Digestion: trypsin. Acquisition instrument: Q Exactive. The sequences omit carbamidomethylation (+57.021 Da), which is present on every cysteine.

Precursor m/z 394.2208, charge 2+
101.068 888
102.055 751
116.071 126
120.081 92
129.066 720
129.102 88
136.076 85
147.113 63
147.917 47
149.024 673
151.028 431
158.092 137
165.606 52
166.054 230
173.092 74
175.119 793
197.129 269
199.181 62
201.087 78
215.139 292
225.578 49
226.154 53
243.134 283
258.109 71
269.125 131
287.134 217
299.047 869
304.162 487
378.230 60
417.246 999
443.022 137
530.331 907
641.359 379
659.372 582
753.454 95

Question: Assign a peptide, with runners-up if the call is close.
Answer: GAELLER 99%

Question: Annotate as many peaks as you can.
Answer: 175.119 = y1, 304.162 = y2, 417.246 = y3, 530.331 = y4, 659.372 = y5, 129.066 = b2, 258.109 = b3, 158.092 = y1-NH3, 287.134 = y2-NH3, 641.359 = y5-H2O, 173.092 = internal AE-CO, 201.087 = internal AE, 215.139 = internal EL-CO, 243.134 = internal EL, 102.055 = Imm-E

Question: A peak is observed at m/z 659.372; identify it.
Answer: Assignment for m/z 659.372: y5, i.e. the last 5 residues (ELLER), charge 1+.

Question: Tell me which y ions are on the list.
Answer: y1, y2, y3, y4 and y5.

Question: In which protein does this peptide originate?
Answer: Flagellar biosynthesis protein FlhA (SAMN04487775_102147, A0A1I3IUP5, Treponema bryantii), residues 379 to 385; number of other genes with the same peptide: 3.

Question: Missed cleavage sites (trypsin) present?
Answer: Missed sites: 0.